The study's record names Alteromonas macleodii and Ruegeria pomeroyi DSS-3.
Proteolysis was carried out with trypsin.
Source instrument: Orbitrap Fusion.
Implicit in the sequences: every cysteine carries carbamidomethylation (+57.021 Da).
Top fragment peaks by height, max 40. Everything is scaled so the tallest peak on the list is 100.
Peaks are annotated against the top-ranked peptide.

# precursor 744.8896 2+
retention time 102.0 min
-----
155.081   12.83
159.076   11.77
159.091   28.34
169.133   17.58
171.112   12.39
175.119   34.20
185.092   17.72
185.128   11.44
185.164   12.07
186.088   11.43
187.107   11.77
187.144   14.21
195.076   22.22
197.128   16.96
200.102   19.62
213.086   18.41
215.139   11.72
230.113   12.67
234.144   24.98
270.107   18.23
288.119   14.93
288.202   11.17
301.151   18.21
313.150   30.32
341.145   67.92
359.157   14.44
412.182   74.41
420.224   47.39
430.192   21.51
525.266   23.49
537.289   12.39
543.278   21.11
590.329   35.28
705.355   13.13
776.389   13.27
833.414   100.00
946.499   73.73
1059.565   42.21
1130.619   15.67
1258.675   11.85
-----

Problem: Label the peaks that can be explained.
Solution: y(2) (234.144), y(3) (420.224), y(5) (590.329), y(6) (705.355), y(7) (776.389), y(8) (833.414), y(9) (946.499), y(11) (1130.619), y(13) (1258.675), b(3) (288.119), b(4) (359.157), b(5) (430.192), b(6) (543.278), b(2)-H2O (213.086), b(3)-H2O (270.107), b(4)-H2O (341.145), b(5)-H2O (412.182), b(6)-H2O (525.266), int(TG) (159.076), int(IG) (171.112), int(AL) (185.128), int(GAA) (200.102), int(TGA) (230.113), int(TGAA) (301.151), immonium W (159.091)

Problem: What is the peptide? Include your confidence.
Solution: ETGAALIGADGLWSK
Conf.: 99%
Alternatives: none in contention

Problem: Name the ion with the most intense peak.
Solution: The m/z 833.414 peak is y(8), meaning the last 8 residues (GADGLWSK), charge 1+.

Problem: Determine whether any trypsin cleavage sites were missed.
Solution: Missed cleavages: none.

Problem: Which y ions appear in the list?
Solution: y2, y3, y5, y6, y7, y8, y9, y11 and y13.

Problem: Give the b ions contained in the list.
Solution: b3, b4, b5 and b6.